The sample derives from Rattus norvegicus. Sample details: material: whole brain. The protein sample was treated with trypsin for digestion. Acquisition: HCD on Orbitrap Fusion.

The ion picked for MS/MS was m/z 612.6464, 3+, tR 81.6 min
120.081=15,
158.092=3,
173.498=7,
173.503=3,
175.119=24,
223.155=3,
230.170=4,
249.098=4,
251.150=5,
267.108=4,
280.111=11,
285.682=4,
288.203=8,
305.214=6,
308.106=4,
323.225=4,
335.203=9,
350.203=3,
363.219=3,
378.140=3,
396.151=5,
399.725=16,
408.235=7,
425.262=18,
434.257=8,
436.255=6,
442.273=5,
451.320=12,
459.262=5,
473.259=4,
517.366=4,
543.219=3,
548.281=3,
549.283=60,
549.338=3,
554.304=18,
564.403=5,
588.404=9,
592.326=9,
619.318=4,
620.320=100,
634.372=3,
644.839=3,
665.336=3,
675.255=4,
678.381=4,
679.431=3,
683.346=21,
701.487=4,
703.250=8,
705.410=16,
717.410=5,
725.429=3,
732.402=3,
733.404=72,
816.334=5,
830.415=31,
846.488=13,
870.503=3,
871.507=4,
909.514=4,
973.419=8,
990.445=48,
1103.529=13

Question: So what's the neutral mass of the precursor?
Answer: 1834.917 Da [(m/z − 1.00728) × 3].

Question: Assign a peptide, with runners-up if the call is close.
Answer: {"[+304.2071]-EDALIC[+57.0215]FEEHIR": "99%"}

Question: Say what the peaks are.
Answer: F immonium at 120.08 | y1-NH3 at 158.09 | y1 at 175.12 | internal-HI-CO at 223.16 | internal-EH-H2O at 249.10 | internal-HI at 251.15 | internal-EH at 267.11 | internal-C[+57.0215]F-CO at 280.11 | y2 at 288.20 | tag ion at 305.21 | internal-C[+57.0215]F at 308.11 | internal-EEH-H2O at 378.14 | internal-EEH at 396.15 | y3-NH3 at 408.24 | y3 at 425.26 | b1 at 434.26 | internal-FEEH at 543.22 | b2 at 549.28 | y4 at 554.30 | a3 at 592.33 | b3 at 620.32 | y5-H2O at 665.34 | y5 at 683.35 | a4 at 705.41 | b4 at 733.40 | y6 at 830.42 | b5 at 846.49 | y7-NH3 at 973.42 | y7 at 990.45 | y8 at 1103.53

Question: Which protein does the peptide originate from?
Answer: Pre-mRNA processing factor 40 homolog A (Prpf40a, A0A8I5ZVY5), residues 630 to 641; number of other genes with the same peptide: 1.

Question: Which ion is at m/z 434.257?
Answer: m/z 434.257: b1, the first residue (E), charge 1+.

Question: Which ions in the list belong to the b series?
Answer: b1, b2, b3, b4 and b5.

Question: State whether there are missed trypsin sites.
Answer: No, none.